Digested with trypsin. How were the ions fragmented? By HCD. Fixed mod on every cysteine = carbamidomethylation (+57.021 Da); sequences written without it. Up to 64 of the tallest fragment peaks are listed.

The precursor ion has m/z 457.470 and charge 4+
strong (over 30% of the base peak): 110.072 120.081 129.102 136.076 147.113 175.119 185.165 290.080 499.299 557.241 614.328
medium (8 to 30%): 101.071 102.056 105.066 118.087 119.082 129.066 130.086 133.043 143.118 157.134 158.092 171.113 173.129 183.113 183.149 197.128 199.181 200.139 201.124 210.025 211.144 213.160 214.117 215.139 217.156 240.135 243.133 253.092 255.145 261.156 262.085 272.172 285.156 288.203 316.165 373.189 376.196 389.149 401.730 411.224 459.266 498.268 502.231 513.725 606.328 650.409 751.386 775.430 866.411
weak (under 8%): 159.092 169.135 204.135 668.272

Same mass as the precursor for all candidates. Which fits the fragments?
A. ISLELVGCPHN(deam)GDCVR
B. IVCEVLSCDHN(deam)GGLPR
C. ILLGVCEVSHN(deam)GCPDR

Answer: B (IVCEVLSCDHN(deam)GGLPR). b and y ions matched in the spectrum: 2 for A, 12 for B and 1 for C.

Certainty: firm, 99%
Identified fragments: 175.119 y1; 272.172 y2; 499.299 y5; 614.328 y6; 751.386 y7; 376.196 y7++; 866.411 y8; 513.725 y9++; 557.241 y10++; 213.160 b2; 373.189 b3; 502.231 b4; 158.092 y1-NH3; 255.145 y2-NH3; 185.165 a2; 389.149 int VCE; 102.056 immonium E; 110.072 immonium H; 133.043 immonium C(cam)